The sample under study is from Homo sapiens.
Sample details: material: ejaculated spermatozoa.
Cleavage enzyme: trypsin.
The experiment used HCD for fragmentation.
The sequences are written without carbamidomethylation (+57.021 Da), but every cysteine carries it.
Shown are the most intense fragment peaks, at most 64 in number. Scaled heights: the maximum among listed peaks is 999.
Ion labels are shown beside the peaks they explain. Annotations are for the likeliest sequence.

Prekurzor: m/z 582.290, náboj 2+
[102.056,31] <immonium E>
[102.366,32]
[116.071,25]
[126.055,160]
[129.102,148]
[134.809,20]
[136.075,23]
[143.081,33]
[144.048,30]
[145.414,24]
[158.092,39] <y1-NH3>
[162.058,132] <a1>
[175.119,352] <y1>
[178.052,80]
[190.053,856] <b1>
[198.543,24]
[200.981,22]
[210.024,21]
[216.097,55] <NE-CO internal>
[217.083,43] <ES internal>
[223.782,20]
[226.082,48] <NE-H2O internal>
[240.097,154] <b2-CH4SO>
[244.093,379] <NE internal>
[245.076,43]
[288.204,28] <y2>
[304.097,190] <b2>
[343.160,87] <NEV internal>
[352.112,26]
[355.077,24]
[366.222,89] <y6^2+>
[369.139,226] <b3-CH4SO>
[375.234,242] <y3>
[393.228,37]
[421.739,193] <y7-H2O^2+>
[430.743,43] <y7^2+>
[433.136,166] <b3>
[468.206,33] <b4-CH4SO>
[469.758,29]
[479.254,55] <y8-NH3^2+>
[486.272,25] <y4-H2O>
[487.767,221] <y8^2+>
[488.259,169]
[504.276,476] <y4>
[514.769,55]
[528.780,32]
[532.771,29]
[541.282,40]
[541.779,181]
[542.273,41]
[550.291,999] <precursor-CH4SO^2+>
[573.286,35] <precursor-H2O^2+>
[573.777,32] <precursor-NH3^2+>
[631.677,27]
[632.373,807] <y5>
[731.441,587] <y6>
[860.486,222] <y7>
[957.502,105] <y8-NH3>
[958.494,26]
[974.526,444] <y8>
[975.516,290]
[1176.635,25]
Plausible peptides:
- [Acetyl]-M[Oxidation]NEVKESLR, almost certain
Formula: C47H82N14O18S
Calculated monoisotopic mass: 1162.5652 Da
Intensity explained: 81%
Protein: Sperm acrosome-associated protein 9 (SPACA9, Q96E40)
Residues: 1-9
Measured neutral mass: 1162.565 Da
Residues the ladder does not order: none